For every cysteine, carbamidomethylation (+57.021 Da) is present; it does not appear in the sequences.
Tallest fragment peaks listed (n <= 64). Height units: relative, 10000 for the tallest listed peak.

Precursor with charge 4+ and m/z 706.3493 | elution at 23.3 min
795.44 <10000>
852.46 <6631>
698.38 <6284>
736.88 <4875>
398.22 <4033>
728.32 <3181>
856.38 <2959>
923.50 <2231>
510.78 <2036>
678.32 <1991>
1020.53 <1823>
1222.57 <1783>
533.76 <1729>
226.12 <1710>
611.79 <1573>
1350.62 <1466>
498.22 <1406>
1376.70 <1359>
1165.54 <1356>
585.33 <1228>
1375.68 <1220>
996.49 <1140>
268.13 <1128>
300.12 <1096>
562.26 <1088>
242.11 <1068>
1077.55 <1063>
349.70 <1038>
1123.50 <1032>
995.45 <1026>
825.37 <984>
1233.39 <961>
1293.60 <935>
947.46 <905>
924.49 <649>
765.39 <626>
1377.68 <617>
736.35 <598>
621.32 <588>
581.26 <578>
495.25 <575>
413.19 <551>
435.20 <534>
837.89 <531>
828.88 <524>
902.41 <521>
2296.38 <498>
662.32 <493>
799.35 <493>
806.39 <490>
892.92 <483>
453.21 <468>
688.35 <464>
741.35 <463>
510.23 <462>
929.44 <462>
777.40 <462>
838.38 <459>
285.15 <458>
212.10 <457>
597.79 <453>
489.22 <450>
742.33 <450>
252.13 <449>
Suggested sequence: GAP(ox)GEKGEGGPP(ox)GVAGPPGGSGPAGPP(ox)GPQGVK
Conf.: 0.70
Assigned peaks: 212.10 -> internal-GGP, 226.12 -> internal-PQ, 242.11 -> b3, 252.13 -> internal-GPP, 268.13 -> internal-GPP(ox), 285.15 -> internal-QGV, 300.12 -> internal-P(ox)GE, 349.70 -> y7²⁺, 398.22 -> y8²⁺, 453.21 -> internal-P(ox)GPQG, 495.25 -> internal-PP(ox)GVAG, 510.78 -> y11²⁺, 562.26 -> b13²⁺, 585.33 -> y6, 611.79 -> b14²⁺, 688.35 -> y16²⁺, 698.38 -> y7, 736.88 -> y17²⁺, 742.33 -> b8, 765.39 -> y18²⁺, 795.44 -> y8, 799.35 -> b9, 838.38 -> b10-H2O, 852.46 -> y9, 856.38 -> b10, 892.92 -> b22-H2O²⁺, 923.50 -> y10, 1020.53 -> y11, 1077.55 -> y12, 1123.50 -> b13, 1222.57 -> b14, 1293.60 -> b15, 1350.62 -> b16, 1375.68 -> y16

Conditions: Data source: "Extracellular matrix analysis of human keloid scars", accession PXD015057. Species sampled: Homo sapiens. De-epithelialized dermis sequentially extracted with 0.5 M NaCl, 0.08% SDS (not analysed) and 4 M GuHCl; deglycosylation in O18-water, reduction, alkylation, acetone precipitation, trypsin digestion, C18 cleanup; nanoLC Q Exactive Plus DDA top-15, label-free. Experimental condition: material: dermis (de-epithelialized skin); extract: 4 M guanidine hydrochloride (integral ECM fraction). The proteins underwent trypsin digestion.